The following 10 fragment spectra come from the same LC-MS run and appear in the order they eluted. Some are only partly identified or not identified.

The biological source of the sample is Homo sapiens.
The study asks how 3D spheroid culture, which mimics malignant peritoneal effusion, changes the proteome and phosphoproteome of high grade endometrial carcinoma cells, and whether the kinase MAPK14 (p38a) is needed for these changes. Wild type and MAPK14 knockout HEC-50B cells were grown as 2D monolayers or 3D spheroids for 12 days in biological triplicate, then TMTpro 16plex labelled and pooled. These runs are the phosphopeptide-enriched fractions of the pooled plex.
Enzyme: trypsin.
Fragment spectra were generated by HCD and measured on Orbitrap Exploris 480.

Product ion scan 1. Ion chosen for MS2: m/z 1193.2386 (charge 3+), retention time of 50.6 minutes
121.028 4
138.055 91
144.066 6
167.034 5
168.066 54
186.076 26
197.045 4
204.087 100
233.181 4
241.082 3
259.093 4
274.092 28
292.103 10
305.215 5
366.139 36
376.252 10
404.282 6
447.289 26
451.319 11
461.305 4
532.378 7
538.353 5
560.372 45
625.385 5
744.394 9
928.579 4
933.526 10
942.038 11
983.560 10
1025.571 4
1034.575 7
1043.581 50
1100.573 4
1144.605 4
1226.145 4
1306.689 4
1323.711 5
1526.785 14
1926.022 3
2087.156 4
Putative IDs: {"[+304.2071]-AAIPSALDTNSSK[+304.2071] carrying about 1695 Da of N-glycan of unsettled composition": "90%"}
Assigned peaks:
mz,ion
451.319,y1
538.353,y2
625.385,y3
1323.711,y10
376.252,b1
447.289,b2
560.372,b3
928.579,b7
1306.689,y10-NH3
532.378,a3
138.055,HexNAc fragment oxonium
144.066,HexNAc fragment oxonium
168.066,HexNAc-2H2O oxonium
186.076,HexNAc-H2O oxonium
204.087,HexNAc oxonium
274.092,NeuAc-H2O oxonium
292.103,NeuAc oxonium
366.139,HexHexNAc oxonium
942.038,Y0++
1043.581,Y1++
1226.145,Y3++
305.215,intact tag

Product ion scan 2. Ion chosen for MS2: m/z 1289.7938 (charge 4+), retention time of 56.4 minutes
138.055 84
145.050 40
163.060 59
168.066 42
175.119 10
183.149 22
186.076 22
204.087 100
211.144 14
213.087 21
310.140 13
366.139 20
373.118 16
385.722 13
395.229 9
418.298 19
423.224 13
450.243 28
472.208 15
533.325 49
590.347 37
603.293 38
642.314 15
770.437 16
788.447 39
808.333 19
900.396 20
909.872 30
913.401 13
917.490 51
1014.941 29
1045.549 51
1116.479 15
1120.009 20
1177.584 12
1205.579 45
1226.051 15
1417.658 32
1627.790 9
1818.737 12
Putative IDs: no reliable match

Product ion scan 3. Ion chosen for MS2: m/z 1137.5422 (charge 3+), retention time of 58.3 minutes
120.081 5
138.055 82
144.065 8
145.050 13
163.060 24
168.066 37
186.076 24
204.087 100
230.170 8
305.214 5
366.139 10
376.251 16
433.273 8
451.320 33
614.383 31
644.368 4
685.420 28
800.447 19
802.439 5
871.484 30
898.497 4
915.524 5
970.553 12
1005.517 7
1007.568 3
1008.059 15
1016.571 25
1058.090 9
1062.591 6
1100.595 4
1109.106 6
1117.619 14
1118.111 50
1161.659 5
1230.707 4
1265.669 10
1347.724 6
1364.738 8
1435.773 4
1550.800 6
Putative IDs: {"[+304.2071]-AGPN[+1378.4757]GTLFVADAYK[+304.2071]": "90%"}
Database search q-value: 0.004
Species: Homo sapiens
Assigned peaks:
mz,ion
451.320,y1
614.383,y2
685.420,y3
800.447,y4
871.484,y5
970.553,y6
1117.619,y7
1230.707,y8
376.251,b1
433.273,b2
644.368,b4
802.439,b6
915.524,b7
1062.591,b8
1161.659,b9
1347.724,b11
1100.595,y7-NH3
898.497,b7-NH3
138.055,HexNAc fragment oxonium
144.065,HexNAc fragment oxonium
168.066,HexNAc-2H2O oxonium
186.076,HexNAc-H2O oxonium
204.087,HexNAc oxonium
366.139,HexHexNAc oxonium
1016.571,Y0++
1118.111,Y1++
120.081,Imm-F
305.214,intact tag

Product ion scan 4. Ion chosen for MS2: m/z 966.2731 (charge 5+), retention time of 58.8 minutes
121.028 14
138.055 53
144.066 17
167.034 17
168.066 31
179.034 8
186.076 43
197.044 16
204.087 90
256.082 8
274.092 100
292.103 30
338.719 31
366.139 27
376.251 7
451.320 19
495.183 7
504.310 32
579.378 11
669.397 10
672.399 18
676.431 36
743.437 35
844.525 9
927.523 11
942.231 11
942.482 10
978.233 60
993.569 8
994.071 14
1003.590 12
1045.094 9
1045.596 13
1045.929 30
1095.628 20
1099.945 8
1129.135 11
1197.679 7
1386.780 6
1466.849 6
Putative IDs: unidentified

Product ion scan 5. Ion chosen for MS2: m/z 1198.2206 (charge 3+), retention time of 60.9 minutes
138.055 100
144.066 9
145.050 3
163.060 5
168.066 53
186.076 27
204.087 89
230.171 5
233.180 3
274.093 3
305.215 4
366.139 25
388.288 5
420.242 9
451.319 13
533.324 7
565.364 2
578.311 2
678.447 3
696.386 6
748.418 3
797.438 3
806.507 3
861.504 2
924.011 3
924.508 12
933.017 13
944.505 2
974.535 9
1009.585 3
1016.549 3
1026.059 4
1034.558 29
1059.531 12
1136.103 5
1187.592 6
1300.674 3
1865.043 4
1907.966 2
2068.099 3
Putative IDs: {"[+304.2071]-DIYTFDGALNK[+304.2071] with an N-glycan of about 1728 Da, composition not settled": "90%"}
Assigned peaks:
mz,ion
451.319,y1
565.364,y2
678.447,y3
806.507,y5
420.242,b1
533.324,b2
696.386,b3
797.438,b4
944.505,b5
1059.531,b6
1187.592,b8
1300.674,b9
138.055,HexNAc fragment oxonium
144.066,HexNAc fragment oxonium
168.066,HexNAc-2H2O oxonium
186.076,HexNAc-H2O oxonium
204.087,HexNAc oxonium
366.139,HexHexNAc oxonium
933.017,Y0++
1034.558,Y1++
1136.103,Y2++
1865.043,Y0
2068.099,Y1
305.215,intact tag

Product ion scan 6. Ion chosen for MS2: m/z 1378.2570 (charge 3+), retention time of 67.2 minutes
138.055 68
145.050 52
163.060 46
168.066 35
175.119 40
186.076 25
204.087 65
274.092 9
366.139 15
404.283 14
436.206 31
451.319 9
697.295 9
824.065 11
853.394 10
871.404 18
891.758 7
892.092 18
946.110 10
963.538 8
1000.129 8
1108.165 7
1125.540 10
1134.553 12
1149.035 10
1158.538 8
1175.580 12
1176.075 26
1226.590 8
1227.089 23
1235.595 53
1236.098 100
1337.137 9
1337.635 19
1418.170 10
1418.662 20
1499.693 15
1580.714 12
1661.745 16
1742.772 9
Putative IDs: {"[+304.2071]-VWNSTFIEDYRDFDR carrying about 1865 Da of N-glycan of unsettled composition, taking the precursor as the M+1 isotope peak": "90%"}
Assigned peaks:
mz,ion
175.119,y1
871.404,y6
436.206,y6++
404.283,b1
853.394,y6-H2O
138.055,HexNAc fragment oxonium
168.066,HexNAc-2H2O oxonium
186.076,HexNAc-H2O oxonium
204.087,HexNAc oxonium
366.139,HexHexNAc oxonium
824.065,Y1+++
891.758,Y2+++
1235.595,Y1++
1337.137,Y2++
1418.170,Y3++
892.092,Y2+++ iso1
1236.098,Y1++ iso1
1337.635,Y2++ iso1
1418.662,Y3++ iso1

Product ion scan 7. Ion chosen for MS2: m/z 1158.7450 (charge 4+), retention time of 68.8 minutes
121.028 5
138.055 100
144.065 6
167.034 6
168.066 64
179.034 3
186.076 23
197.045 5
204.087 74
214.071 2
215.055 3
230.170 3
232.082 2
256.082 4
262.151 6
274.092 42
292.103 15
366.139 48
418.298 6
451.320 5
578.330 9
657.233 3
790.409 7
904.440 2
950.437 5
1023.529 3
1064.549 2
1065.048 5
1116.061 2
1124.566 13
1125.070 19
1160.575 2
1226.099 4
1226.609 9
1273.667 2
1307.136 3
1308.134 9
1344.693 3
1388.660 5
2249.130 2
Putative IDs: {"[+304.2071]-LC[+57.0215]PDC[+57.0215]PLLAPLNDSR, glycosylated (about 2587 Da of glycan, composition uncertain)": "90%"}
Assigned peaks:
mz,ion
262.151,y2
418.298,b1
578.330,b2
790.409,b4
950.437,b5
1160.575,b7
1273.667,b8
1344.693,b9
138.055,HexNAc fragment oxonium
144.065,HexNAc fragment oxonium
168.066,HexNAc-2H2O oxonium
186.076,HexNAc-H2O oxonium
204.087,HexNAc oxonium
274.092,NeuAc-H2O oxonium
292.103,NeuAc oxonium
366.139,HexHexNAc oxonium
657.233,HexHexNAcNeuAc oxonium
1124.566,Y1++
1226.099,Y2++
1307.136,Y3++
1125.070,Y1++ iso1
1226.609,Y2++ iso1

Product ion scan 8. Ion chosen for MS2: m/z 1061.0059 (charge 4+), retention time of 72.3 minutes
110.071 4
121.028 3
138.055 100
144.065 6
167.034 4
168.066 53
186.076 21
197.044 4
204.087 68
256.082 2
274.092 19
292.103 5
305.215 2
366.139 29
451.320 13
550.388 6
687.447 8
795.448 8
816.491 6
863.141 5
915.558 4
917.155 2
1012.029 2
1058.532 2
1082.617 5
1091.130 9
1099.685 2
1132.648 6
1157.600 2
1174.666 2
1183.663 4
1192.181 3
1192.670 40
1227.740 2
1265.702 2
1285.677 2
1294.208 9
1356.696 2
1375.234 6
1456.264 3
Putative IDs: {"[+304.2071]-TN[+2059.7349]STFVQALVEHVK[+304.2071]": "90%"}
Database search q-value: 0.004
Species: Homo sapiens
Assigned peaks:
mz,ion
451.320,y1
550.388,y2
687.447,y3
816.491,y4
915.558,y5
1099.685,y7
1227.740,y8
138.055,HexNAc fragment oxonium
144.065,HexNAc fragment oxonium
168.066,HexNAc-2H2O oxonium
186.076,HexNAc-H2O oxonium
204.087,HexNAc oxonium
274.092,NeuAc-H2O oxonium
292.103,NeuAc oxonium
366.139,HexHexNAc oxonium
795.448,Y1+++
863.141,Y2+++
917.155,Y3+++
1091.130,Y0++
1192.670,Y1++
1265.702,Y1+Fuc++
1294.208,Y2++
1375.234,Y3++
1456.264,Y4++
110.071,Imm-H
305.215,intact tag

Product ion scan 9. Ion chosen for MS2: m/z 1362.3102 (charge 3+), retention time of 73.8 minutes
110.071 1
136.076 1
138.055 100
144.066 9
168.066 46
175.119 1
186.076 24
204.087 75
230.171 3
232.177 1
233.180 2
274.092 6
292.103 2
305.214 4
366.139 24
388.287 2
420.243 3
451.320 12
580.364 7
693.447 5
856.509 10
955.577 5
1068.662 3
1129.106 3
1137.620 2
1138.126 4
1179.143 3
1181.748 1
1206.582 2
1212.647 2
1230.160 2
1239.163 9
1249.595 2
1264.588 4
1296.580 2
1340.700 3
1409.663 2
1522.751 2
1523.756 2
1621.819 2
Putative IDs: {"[+304.2071]-DNATEEEILVYLEK[+304.2071] carrying about 1810 Da of N-glycan of unsettled composition, taking the precursor as the M+1 isotope peak": "90%"}
Assigned peaks:
mz,ion
451.320,y1
580.364,y2
693.447,y3
856.509,y4
955.577,y5
1068.662,y6
1181.748,y7
420.243,b1
1206.582,b8
138.055,HexNAc fragment oxonium
144.066,HexNAc fragment oxonium
168.066,HexNAc-2H2O oxonium
186.076,HexNAc-H2O oxonium
204.087,HexNAc oxonium
366.139,HexHexNAc oxonium
1137.620,Y0++
1239.163,Y1++
1340.700,Y2++
136.076,Imm-Y
305.214,intact tag
1138.126,Y0++ iso1

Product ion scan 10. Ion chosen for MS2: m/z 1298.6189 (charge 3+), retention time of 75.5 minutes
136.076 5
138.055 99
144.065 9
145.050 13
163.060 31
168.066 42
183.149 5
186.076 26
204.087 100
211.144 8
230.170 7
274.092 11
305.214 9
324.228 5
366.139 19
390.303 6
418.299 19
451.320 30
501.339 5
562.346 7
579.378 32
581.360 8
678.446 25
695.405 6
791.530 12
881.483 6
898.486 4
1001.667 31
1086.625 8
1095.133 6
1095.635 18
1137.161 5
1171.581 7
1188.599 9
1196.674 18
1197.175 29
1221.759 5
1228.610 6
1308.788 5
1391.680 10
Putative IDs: {"[+304.2071]-IYNWSGYPLLVQK[+304.2071] carrying about 1703 Da of N-glycan of unsettled composition, taking the precursor as the M+2 isotope peak": "90%"}
Assigned peaks:
mz,ion
451.320,y1
579.378,y2
678.446,y3
791.530,y4
1001.667,y6
501.339,y6++
1221.759,y8
1308.788,y9
418.299,b1
581.360,b2
695.405,b3
881.483,b4
1188.599,b7
562.346,y2-NH3
1171.581,b7-NH3
390.303,a1
138.055,HexNAc fragment oxonium
144.065,HexNAc fragment oxonium
168.066,HexNAc-2H2O oxonium
186.076,HexNAc-H2O oxonium
204.087,HexNAc oxonium
366.139,HexHexNAc oxonium
1095.133,Y0++
1196.674,Y1++
183.149,PL-CO internal
211.144,PL internal
324.228,PLL internal
136.076,Imm-Y
305.214,intact tag
1197.175,Y1++ iso1